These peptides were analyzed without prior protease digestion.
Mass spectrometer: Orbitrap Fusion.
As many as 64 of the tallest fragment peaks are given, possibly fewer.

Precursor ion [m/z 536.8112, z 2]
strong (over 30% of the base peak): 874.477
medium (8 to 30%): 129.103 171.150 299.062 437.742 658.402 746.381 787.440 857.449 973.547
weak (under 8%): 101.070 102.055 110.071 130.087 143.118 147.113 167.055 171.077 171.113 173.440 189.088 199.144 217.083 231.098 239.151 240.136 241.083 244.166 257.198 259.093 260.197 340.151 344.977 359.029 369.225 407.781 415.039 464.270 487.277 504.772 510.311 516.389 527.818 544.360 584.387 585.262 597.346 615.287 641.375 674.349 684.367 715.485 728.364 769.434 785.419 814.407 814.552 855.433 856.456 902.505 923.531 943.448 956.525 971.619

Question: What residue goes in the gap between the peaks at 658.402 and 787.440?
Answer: That is a gap of 129.038, so it matches glutamate (E) (residue mass 129.043).

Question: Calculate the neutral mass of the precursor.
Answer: It is 1071.608 Da, since (m/z − 1.00728) × 2 gives that value.

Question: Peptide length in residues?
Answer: 9 amino acid residues.

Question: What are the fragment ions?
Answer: imm Q = 101.070 | imm E = 102.055 | y1-H2O = 129.103 | y1-NH3 = 130.087 | y1 = 147.113 | a2 = 171.150 | int SE-CO = 189.088 | b2 = 199.144 | int SE = 217.083 | y2 = 260.197 | y7²⁺ = 437.742 | y8²⁺ = 487.277 | y4 = 544.360 | y5-NH3 = 641.375 | y5 = 658.402 | y6-H2O = 769.434 | y6 = 787.440 | y7-NH3 = 857.449 | y7 = 874.477 | y8-NH3 = 956.525 | y8 = 973.547

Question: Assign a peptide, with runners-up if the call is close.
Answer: VVSENQRLK, probability 99%

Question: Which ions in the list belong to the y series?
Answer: y1, y2, y4, y5, y6, y7 and y8.